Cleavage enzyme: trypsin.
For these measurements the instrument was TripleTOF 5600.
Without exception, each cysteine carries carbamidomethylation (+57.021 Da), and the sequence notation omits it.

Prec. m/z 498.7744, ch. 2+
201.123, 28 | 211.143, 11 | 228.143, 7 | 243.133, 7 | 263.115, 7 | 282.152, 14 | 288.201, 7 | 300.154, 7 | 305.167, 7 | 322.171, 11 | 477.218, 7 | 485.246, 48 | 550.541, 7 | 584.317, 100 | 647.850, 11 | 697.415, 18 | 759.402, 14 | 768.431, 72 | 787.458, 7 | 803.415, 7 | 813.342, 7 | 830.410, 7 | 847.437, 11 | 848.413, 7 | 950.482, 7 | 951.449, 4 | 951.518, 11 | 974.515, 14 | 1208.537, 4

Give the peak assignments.
ion	m/z
y4	584.317
y6	768.431
y3	485.246
a2	201.123
y5	697.415
b3	300.154
y2-NH3	305.167

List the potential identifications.
1. EVAIVYFR (prob. 85%)

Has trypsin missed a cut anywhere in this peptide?
No.

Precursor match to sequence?
With a calculated m/z of 498.7793, the error comes to -9.8 ppm.

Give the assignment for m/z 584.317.
m/z 584.317 is assigned as y4, that is, the last 4 residues (VYFR), charge 1+.

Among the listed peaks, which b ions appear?
b3.